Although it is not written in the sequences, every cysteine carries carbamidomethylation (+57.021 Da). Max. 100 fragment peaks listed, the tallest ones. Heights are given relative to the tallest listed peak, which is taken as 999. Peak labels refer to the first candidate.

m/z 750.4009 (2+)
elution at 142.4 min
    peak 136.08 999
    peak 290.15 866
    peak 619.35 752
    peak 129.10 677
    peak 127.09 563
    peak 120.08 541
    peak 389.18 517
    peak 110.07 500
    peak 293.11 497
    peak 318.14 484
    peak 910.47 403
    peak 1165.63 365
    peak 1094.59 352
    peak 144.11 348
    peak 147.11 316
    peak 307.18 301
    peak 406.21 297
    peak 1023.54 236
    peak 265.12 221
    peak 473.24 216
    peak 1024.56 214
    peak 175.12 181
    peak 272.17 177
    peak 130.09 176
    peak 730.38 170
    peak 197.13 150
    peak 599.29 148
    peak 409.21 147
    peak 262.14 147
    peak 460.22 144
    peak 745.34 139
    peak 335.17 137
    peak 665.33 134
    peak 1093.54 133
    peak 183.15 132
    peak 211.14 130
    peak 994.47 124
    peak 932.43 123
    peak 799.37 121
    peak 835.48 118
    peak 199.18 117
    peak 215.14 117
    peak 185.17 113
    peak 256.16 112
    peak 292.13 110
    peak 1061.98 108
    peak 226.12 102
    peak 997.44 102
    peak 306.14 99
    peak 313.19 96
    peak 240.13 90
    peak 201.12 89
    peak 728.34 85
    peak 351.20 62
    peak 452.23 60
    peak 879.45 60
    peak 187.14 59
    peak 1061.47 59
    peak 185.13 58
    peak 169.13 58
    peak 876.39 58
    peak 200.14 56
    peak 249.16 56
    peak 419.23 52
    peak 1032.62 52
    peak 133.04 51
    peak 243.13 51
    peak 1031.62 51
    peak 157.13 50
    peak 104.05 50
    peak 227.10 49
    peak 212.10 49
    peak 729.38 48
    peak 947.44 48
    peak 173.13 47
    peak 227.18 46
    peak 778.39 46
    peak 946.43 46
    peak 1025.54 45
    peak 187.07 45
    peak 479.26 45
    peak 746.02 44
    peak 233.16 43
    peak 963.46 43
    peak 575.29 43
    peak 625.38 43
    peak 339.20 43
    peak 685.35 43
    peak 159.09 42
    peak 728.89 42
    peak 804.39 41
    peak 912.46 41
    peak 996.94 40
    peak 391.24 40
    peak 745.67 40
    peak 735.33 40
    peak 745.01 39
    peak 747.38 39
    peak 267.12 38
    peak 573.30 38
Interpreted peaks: 120.08 imm(F) | 129.10 y1-H2O | 130.09 y1-NH3 | 136.08 imm(Y) | 144.11 a1 | 147.11 y1 | 157.13 internal-AL-CO | 183.15 internal-PL-CO | 185.13 internal-AL | 211.14 internal-PL | 226.12 internal-QP | 256.16 internal-AAL | 262.14 y2 | 292.13 internal-YQ | 306.14 internal-YAA | 307.18 a2 | 318.14 b2-NH3 | 335.17 b2 | 339.20 internal-QPL | 389.18 b3-NH3 | 406.21 b3 | 409.21 y3 | 419.23 internal-YAAL | 460.22 b4-NH3 | 473.24 internal-PLFD | 573.30 b5-NH3 | 619.35 y5 | 730.38 y6-NH3 | 910.47 y7 | 1023.54 y8 | 1094.59 y9 | 1165.63 y10
Likeliest peptide: [+43.0058]-KYAALYQPLFDK
Chance of being right: 70%
Could also be: K[+43.0058]YAALYQPLFDK 30%
The peaks do not settle the modification site.
Taxon: Homo sapiens

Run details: Sample: Homo sapiens. The sample: strain: LoVo. The digestion used trypsin. Fragment ions were generated by HCD.